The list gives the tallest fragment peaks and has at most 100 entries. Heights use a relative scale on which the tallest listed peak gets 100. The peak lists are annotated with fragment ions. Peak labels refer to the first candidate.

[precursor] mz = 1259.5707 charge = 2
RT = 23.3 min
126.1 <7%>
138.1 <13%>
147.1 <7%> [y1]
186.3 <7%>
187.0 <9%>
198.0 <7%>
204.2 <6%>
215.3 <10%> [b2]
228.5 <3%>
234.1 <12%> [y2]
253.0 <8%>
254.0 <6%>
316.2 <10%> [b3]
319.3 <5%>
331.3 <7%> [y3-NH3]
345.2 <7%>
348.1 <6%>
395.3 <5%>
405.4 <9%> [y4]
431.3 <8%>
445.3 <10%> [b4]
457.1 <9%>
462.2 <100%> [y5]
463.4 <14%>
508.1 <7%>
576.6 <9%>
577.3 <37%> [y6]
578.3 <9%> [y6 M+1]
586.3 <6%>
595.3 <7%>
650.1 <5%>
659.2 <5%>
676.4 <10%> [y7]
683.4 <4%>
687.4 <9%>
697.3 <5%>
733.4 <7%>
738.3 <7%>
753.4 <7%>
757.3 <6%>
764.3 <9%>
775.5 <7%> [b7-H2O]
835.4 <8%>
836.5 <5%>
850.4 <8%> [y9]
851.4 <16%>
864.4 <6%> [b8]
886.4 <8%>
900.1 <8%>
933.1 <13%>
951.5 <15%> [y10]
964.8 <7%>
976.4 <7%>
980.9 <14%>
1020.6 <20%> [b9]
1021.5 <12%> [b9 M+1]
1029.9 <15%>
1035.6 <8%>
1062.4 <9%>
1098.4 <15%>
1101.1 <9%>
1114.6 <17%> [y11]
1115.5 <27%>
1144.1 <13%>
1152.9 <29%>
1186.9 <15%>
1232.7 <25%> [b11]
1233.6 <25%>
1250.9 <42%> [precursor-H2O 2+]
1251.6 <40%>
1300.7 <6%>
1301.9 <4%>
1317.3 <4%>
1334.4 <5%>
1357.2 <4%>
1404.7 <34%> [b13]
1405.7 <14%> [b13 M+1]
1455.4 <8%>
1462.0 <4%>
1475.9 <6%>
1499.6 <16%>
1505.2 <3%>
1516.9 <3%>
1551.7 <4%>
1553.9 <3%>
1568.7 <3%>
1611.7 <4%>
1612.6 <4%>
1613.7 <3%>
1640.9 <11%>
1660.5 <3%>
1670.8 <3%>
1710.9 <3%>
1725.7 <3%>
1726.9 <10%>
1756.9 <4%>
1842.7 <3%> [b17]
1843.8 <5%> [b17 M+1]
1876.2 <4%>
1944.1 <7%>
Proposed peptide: TLTENYAARPDGDYTSSVN(+0.98)GGNSK, near certain
Modifications: deamidation on N19; Formula: C104H160N30O43; Calculated mass: 2517.1256 Da; Explained intensity: 40%; Bonds covered: 15 of 23; Source protein: Zinc finger C2HC domain-containing protein 1A (Zc2hc1a, Q8BJH1); Position in protein: 262-285; Observed mass: 2517.127 Da; Order not shown by the fragments: T1-L2, N5-A8, P10-D11, G12-D13, G21-N22

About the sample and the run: The sample was taken from Mus musculus. Sample conditions: strain: Swiss; material: brain synaptic membrane fraction; time: postnatal day 15; extract: immunoprecipitation, on-bead tryptic digest. Digested with trypsin. Fragmentation was carried out by HCD, with Orbitrap Fusion Lumos as the instrument. Fragments were measured at unit resolution, so match them within 0.5 m/z.